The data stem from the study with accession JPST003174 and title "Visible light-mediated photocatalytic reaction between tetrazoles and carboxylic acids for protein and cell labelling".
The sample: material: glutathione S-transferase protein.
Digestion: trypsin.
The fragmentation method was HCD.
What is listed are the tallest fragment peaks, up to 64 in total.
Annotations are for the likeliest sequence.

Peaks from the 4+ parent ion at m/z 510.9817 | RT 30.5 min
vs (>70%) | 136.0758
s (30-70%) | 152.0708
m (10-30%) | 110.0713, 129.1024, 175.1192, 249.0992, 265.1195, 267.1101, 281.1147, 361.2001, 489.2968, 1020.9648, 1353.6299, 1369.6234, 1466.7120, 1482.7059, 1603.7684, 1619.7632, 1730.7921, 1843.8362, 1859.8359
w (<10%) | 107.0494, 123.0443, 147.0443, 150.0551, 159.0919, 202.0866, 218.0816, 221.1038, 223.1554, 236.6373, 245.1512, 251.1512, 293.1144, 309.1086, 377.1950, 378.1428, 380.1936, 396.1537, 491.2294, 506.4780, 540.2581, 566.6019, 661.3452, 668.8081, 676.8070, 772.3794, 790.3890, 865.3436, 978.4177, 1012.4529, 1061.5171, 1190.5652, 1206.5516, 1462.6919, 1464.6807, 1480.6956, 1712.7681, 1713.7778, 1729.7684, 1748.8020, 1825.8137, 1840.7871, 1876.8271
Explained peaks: 175.1192: y1 +R, 361.2001: y2 +W, 489.2968: y3 +K, 245.1512: y3 2+, 661.3452: y5 +GD, 790.3890: y6 +E, 1061.5171: y8 +RD, 1190.5652: y9 +E, 1353.6299: y10 +Y, 1466.7120: y11 +L, 1619.7632: y12 +H[+15.9949], 1748.8020: y13 +E, 293.1144: b2 +YE, 236.6373: y3-NH3 2+, 772.3794: y6-H2O, 668.8081: y10-NH3 2+, 1730.7921: y13-H2O, 1859.8359: y14-H2O, 265.1195: a2, 506.4780: p-H2O 4+, 1020.9648: p 2+, 110.0713: H immonium, 136.0758: Y immonium, 159.0919: W immonium
Putative peptide: YEEH[+15.9949]LYERDEGDKWR - likely
Observed mass: 2039.898 Da